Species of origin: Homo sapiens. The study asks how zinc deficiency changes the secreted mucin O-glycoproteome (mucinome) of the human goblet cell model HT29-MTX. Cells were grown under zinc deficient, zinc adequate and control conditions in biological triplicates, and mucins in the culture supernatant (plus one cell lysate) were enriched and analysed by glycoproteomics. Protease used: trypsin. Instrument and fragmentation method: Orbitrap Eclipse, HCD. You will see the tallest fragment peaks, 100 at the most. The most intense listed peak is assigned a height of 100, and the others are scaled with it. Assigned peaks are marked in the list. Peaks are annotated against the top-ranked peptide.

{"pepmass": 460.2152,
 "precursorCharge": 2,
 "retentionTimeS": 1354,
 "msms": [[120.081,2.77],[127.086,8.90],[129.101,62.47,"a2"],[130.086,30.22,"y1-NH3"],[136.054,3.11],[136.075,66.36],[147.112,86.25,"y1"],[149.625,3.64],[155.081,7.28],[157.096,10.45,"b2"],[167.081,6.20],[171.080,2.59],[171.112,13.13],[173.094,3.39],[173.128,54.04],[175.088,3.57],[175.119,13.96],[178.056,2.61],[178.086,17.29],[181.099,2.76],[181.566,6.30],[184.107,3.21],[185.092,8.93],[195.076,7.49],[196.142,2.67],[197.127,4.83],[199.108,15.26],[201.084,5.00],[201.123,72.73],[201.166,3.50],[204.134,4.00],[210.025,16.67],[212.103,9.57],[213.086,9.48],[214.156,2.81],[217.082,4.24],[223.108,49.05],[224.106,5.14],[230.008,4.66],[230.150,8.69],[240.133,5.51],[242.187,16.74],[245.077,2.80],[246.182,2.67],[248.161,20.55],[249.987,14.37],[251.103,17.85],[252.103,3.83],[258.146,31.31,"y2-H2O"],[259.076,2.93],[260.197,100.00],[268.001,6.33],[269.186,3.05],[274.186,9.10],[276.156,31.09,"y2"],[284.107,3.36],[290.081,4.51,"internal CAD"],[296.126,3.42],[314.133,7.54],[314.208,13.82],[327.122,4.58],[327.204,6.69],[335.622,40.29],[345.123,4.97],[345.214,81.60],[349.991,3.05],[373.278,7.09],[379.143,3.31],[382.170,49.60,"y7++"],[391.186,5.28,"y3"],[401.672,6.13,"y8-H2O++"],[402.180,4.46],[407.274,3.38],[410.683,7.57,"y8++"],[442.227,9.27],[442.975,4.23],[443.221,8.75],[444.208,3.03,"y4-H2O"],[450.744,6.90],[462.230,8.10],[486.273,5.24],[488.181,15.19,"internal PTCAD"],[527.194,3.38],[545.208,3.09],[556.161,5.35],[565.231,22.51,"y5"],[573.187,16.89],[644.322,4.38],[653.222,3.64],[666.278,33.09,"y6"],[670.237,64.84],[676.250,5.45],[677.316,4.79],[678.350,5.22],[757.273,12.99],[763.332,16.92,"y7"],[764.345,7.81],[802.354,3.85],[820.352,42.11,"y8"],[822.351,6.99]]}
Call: VGPTCADEK
Reliability: secure
Formula: C37H62N10O15S | Error: +4.5 ppm | Share of listed intensity explained: 31% | Bonds covered: 7 of 8 | Protein match: Agrin (AGRN, O00468) | Protein's organism: Homo sapiens | Residues whose order the peaks leave open: C5-A6